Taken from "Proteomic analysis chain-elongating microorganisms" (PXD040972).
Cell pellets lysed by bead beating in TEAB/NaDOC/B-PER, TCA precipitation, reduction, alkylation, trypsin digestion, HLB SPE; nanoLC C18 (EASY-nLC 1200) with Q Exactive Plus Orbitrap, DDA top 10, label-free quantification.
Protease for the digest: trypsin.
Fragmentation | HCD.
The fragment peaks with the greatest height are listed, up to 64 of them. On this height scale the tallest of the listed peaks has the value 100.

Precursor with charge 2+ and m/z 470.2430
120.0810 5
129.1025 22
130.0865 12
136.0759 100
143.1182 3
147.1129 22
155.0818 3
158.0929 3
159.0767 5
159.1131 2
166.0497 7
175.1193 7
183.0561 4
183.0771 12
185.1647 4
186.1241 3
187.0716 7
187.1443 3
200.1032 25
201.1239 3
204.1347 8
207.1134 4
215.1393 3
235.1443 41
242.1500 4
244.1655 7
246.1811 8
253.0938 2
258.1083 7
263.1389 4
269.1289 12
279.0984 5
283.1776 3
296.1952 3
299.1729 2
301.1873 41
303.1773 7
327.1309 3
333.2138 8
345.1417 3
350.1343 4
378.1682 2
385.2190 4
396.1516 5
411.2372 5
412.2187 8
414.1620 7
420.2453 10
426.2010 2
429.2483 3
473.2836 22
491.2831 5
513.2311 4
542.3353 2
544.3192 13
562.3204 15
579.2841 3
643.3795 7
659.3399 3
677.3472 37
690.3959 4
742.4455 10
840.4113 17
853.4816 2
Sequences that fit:
1) VYDAASSVK	firm, 99%
Elemental formula: C41H66N10O15; Cleavages seen: 8 of 8; Observed mass: 938.471 Da; Residues the ladder does not order: none
Fragment matches: y1 (147.1129), y2 (246.1811), y3 (333.2138), y4 (420.2453), y5 (491.2831), y6 (562.3204), y7 (677.3472), y8 (840.4113), b2 (263.1389), b3 (378.1682), y1-H2O (129.1025), y1-NH3 (130.0865), y7-H2O (659.3399), a2 (235.1443), internal AS (159.0767), internal DA (187.0716), internal DAA (258.1083), internal YD (279.0984), internal DAAS (345.1417), internal YDA (350.1343), Y immonium (136.0759)